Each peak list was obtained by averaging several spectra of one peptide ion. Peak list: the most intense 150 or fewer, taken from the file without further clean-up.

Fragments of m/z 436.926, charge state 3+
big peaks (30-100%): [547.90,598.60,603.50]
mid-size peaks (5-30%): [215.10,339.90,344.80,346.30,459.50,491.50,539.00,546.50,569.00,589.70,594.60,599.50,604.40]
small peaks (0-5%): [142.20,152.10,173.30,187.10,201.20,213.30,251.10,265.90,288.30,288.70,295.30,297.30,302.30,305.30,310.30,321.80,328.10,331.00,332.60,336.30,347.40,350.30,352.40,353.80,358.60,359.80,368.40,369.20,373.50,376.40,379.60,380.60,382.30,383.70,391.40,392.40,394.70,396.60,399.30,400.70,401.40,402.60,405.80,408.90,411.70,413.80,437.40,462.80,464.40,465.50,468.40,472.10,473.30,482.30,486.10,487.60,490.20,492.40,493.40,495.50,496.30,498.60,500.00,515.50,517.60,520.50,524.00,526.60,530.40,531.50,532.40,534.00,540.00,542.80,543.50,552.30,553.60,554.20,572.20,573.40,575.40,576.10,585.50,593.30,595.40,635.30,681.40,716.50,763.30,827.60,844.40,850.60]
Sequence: LTLHQLGSLAQK
Confidence: firm
Also possible: n/a
Mods: none
Elemental formula: C58H101N17O17
Monoisotopic mass: 1307.7561 Da
Share of listed intensity explained: 60%
Cleavages seen: 9 of 11
Protein's organism: Schizosaccharomyces pombe
Order taken from the database: A10-K12
Fragment ions:
y3: 346.30
b6²⁺: 353.80
y4: 459.50
b4: 465.50
y9²⁺: 491.50
y10-H2O²⁺: 539.00
y5: 546.50
y10²⁺: 547.90
y11-H2O²⁺: 589.70
y11²⁺: 598.60
y6: 603.50
y6 iso1: 604.40
y7: 716.50

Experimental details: Organism(s): Schizosaccharomyces pombe. Fragmentation mode: CID. Fragments were measured at unit resolution, so match them within 0.5 m/z.